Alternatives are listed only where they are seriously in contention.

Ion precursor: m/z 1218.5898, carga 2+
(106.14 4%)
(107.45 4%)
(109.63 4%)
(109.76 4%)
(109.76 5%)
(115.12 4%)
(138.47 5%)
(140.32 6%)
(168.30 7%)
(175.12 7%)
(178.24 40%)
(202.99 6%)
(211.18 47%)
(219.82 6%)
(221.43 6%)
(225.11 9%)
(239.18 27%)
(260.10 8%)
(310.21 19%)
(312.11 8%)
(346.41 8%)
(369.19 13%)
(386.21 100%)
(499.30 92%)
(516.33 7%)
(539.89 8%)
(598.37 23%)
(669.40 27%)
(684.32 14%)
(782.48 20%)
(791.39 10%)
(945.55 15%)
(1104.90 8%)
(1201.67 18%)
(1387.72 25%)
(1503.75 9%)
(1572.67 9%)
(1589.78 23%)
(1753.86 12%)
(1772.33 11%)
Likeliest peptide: (+26.02)-IVASGDDYSDGEQQYLAVLPNR
P(correct): 85%
Theoretical neutral mass: 2435.1605 Da; Error: +1.9 ppm; Matched intensity: 69%; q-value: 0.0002; Precursor neutral mass: 2435.165 Da; Order taken from the database: I1-V2, S4-D7, S9-D10, G11-E12, P20-N21
Matched peaks: y1 = 175.12 | a2 = 211.18 | b2 = 239.18 | b3 = 310.21 | y3-NH3 = 369.19 | y3 = 386.21 | y4 = 499.30 | y5 = 598.37 | y6 = 669.40 | b7 = 684.32 | y7 = 782.48 | y8 = 945.55 | y10 = 1201.67 | y12 = 1387.72 | y14 = 1589.78

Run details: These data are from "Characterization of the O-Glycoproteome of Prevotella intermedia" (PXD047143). Derived from Prevotella intermedia ATCC 25611 = DSM 20706. Recorded for this sample: strain: ATCC 25611. Proteolysis was carried out with trypsin. The peptides were measured on Orbitrap Fusion Lumos.